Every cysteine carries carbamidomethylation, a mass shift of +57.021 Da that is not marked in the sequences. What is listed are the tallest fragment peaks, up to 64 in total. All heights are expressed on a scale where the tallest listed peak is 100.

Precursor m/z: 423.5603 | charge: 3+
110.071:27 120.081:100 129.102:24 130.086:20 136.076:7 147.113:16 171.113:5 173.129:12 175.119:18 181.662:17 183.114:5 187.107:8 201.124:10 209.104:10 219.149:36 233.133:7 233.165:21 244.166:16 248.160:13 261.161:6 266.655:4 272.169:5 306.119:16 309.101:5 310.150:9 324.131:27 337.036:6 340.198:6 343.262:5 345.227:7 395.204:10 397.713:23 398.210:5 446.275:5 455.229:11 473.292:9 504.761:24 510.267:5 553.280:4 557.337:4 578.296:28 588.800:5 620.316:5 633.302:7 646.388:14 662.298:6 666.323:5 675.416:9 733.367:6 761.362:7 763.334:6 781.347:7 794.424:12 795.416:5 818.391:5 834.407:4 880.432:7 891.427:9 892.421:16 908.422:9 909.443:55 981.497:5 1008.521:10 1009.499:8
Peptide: IFVDDRFQTK
Reliability: very strong, 99%
Modifications: none; Theoretical neutral mass: 1267.6561 Da; Precursor mass error: +2.3 ppm; Matched intensity: 48%; Protein match: Probable soluble pyridine nucleotide transhydrogenase (sthA, P9WHH5); Location: 292-301
Peak labels: {"immonium F": 120.08, "y1-H2O": 129.10, "y1-NH3": 130.09, "y1": 147.11, "a2": 233.17, "y2": 248.16, "b2": 261.16, "y5 2+": 340.20, "y6 2+": 397.71, "y7 2+": 455.23, "y8 2+": 504.76, "y9 2+": 578.30, "y6": 794.42, "y7-H2O": 891.43, "y7-NH3": 892.42, "y7": 909.44, "y8": 1008.52}

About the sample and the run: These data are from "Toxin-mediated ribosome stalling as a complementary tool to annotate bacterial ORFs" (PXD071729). The sample under study is from Mycobacterium tuberculosis H37Rv. Enzyme: trypsin. Instrument | Orbitrap Eclipse.